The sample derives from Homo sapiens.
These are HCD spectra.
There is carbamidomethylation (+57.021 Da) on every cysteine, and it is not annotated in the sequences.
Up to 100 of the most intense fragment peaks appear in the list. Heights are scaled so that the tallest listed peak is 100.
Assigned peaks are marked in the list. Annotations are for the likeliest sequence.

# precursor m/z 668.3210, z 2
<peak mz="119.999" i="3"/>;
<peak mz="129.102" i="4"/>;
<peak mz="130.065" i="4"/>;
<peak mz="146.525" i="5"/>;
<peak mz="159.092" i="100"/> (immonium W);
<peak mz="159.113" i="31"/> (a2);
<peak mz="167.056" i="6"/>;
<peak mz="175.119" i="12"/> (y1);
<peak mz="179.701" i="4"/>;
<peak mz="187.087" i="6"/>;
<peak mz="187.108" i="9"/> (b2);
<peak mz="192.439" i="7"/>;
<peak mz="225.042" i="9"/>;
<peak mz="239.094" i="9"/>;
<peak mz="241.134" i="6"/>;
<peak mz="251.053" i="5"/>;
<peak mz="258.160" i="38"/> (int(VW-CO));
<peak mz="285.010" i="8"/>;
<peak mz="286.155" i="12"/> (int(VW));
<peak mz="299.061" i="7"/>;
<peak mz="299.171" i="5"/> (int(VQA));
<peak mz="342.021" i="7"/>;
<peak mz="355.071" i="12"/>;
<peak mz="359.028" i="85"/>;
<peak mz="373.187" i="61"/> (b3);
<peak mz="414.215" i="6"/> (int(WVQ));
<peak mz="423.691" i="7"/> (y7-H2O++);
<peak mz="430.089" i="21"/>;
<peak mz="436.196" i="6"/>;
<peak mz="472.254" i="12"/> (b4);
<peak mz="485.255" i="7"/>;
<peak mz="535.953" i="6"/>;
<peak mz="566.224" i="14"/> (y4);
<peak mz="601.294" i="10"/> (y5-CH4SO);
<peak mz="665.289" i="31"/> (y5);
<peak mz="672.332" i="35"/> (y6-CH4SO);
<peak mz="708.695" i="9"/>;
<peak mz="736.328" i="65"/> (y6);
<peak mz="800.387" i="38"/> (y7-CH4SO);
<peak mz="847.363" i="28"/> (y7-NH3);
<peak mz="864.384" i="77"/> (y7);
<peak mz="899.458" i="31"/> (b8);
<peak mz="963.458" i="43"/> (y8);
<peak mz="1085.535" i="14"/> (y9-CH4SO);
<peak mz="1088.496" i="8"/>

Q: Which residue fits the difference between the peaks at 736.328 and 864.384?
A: Between the peaks lies a gap of 128.056, matching glutamine (Q), for which the residue mass is 128.059.

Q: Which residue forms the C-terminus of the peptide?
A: Arginine (R).

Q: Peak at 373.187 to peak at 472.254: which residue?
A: The difference is 99.067, which corresponds to valine (V), residue mass 99.068.

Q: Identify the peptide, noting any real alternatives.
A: SVWVQAVEM[Oxidation]DR [99%]

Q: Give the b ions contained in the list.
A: b2, b3, b4 and b8.